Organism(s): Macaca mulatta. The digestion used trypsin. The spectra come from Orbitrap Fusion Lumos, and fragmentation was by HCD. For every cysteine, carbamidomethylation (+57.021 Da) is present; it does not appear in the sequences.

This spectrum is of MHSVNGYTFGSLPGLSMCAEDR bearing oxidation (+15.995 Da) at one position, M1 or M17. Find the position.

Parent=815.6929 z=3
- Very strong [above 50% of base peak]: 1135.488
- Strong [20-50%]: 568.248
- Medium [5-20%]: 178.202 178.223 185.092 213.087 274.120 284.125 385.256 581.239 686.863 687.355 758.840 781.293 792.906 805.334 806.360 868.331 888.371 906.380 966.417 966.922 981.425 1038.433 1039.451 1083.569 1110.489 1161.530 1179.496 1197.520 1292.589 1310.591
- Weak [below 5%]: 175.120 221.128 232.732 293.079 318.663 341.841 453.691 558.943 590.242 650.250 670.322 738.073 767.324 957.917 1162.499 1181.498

The modified residue is M1: M(+15.99)HSVNGYTFGSLPGLSMCAEDR. Ion evidence (y10++ at 568.248, y7 at 868.331 and y10 at 1135.488) fits M1, not M17.

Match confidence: near certain, 99%
Ion assignments:
175.120,y1
284.125,b5-H2O++
453.691,b8++
568.248,y10++
590.242,b11-H2O++
650.250,y5
781.293,y6
805.334,b7
868.331,y7
888.371,b8-H2O
906.380,b8
981.425,y8
1038.433,y9
1110.489,b10
1135.488,y10
1179.496,b11-H2O
1197.520,b11
1292.589,b12-H2O
1310.591,b12